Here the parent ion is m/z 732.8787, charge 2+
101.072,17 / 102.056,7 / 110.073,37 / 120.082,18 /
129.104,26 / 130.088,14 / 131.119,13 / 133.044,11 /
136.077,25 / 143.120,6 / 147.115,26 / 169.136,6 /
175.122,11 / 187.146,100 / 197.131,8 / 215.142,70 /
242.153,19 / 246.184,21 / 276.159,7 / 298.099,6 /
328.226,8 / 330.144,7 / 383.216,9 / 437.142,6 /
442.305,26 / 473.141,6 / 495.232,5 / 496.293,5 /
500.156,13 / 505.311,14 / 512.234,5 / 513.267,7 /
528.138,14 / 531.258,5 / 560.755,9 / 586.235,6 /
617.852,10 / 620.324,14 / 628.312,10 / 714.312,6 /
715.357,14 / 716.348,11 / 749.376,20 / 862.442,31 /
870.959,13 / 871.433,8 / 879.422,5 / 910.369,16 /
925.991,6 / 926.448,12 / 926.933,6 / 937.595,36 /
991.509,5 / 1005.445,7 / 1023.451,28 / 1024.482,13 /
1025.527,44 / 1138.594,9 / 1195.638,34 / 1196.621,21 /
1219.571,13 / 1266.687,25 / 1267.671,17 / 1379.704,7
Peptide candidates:
1. DDC(+57.02)HPWVLPVVK | very high
Molecular formula: C67H101N17O18S; Source protein: Aspartate aminotransferase, cytoplasmic (GOT1, P17174); Residues: 44-55; Measured neutral mass: 1463.743 Da; Termini: one end was not made by the enzyme; Order not fixed by the main ion series: C3-H4, P5-V7
Peak annotations: imm. H = 110.073, y8 = 937.595, b8 = 1023.451, y1 = 147.115, y1-H2O = 129.104, y4 = 442.305, y2 = 246.184, b7 = 910.369, y1-NH3 = 130.088, b10 = 1219.571, imm. C(cam) = 133.044, y10++ = 617.852, PWV internal = 383.216, b9++ = 560.755, y3-NH3 = 328.226, b8-H2O = 1005.445, b8++ = 512.234

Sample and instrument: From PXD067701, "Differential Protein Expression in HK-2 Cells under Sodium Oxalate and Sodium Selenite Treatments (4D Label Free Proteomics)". Sampled organism(s): Homo sapiens. Human proximal tubular HK-2 cells were exposed to sodium oxalate (with sodium selenite also studied) to investigate oxalate-induced injury and ferroptosis by label-free proteomics. These runs hold untreated HK-2 cells and sodium oxalate-treated cells, three replicates each. Sample conditions: strain: HK-2; material: cells. The proteins underwent trypsin digestion. Instrument = Q Exactive; fragmentation = HCD.